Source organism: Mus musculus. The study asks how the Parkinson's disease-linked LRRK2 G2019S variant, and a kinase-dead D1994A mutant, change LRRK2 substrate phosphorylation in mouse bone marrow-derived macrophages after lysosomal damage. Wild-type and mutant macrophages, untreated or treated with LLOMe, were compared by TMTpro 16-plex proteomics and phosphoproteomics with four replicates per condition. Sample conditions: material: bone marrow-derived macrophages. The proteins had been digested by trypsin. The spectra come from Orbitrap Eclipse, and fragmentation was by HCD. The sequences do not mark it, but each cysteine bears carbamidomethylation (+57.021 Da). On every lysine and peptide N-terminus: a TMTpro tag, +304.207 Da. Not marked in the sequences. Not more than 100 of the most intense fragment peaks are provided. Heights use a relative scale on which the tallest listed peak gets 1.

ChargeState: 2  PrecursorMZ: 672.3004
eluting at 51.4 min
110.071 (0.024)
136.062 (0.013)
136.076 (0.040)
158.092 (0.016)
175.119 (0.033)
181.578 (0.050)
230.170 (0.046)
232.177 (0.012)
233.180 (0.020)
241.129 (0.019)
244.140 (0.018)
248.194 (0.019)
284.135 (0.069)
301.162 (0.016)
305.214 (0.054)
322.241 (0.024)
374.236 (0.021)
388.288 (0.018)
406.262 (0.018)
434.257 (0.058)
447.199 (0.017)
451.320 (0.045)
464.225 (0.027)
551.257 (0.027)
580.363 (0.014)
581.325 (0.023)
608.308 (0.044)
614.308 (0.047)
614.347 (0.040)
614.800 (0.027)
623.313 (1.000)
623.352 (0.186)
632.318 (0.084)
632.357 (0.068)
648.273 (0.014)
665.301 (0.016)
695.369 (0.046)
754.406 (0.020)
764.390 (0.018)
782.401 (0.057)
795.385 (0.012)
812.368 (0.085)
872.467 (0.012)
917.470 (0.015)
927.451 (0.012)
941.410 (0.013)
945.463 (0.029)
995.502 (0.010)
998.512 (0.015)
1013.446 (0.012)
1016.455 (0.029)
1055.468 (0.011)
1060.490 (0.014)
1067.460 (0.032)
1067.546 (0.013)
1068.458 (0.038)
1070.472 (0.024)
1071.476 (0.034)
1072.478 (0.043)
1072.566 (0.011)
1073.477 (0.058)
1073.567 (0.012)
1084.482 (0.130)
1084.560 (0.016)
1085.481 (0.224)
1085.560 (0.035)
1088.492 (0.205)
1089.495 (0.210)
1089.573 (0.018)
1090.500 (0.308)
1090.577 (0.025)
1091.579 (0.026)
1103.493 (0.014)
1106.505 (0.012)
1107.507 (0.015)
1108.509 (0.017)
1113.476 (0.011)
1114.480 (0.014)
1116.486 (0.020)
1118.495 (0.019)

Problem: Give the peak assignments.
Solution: imm(Y) 136.08 | y1-NH3+ 158.09 | y1+ 175.12 | y2-H3PO4+ 244.14 | y3-H3PO4+ 301.16 | intact tag 305.21 | a1+ 406.26 | b1+ 434.26 | y4-H3PO4+ 464.23 | y5-H3PO4+ 551.26 | b2+ 581.33 | prec-H3PO4++ 623.31 | y6-H3PO4+ 665.30 | b3+ 695.37 | a4+ 754.41 | b4-H2O+ 764.39 | b4+ 782.40 | y7-H3PO4+ 812.37 | a5+ 917.47 | b5-H2O+ 927.45 | b5+ 945.46

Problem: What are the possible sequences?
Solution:
* EFNSYGS[Phospho]R, near certain

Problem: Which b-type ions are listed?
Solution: b1, b2, b3, b4 and b5.